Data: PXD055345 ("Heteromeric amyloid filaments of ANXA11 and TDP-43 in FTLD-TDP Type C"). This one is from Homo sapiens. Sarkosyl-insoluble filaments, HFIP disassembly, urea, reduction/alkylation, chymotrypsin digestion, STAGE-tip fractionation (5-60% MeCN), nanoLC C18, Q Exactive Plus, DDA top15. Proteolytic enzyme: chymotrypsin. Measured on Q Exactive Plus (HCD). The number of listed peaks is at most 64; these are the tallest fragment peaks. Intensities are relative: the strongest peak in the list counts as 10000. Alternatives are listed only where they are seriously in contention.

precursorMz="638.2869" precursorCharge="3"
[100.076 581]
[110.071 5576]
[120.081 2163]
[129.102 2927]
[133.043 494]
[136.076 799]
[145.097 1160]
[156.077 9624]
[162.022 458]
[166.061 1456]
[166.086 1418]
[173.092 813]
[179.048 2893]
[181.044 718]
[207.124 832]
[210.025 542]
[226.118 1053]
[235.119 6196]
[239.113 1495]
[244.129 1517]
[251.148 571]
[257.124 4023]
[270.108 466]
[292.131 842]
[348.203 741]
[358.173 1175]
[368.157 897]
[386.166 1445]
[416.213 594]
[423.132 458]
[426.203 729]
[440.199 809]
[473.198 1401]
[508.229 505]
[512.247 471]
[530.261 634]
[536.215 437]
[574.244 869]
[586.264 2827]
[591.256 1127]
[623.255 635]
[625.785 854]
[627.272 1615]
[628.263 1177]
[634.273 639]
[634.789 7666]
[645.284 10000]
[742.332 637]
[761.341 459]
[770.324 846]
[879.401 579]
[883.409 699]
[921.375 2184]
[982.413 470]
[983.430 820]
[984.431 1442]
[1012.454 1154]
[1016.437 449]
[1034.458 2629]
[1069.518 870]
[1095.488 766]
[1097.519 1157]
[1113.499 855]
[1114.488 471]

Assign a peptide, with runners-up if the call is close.
* ATDKNDPHLC(+57.02)DFIETH: very strong, 99%

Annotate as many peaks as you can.
156.077  y1+
257.124  y2+
386.166  y3+
761.341  y6+
921.375  y7+
1034.458  y8+
586.264  y9++
634.789  y10++
173.092  b2+
416.213  b4+
530.261  b5+
645.284  b6+
742.332  b7+
879.401  b8+
440.199  b8++
634.273  b11++
239.113  y2-H2O+
368.157  y3-H2O+
625.785  y10-H2O++
270.108  b3-H2O+
512.247  b5-H2O+
627.272  b6-H2O+
628.263  b6-NH3+
145.097  a2+
207.124  int PH-CO
235.119  int PH
244.129  int DK
251.148  int HL
348.203  int PHL
358.173  int DKN
423.132  int C(+57.02)DF
473.198  int DKND
508.229  int PHLC(+57.02)
536.215  int LC(+57.02)DF
623.255  int PHLC(+57.02)D
770.324  int PHLC(+57.02)DF
110.071  Imm-H
120.081  Imm-F
133.043  Imm-C(cam)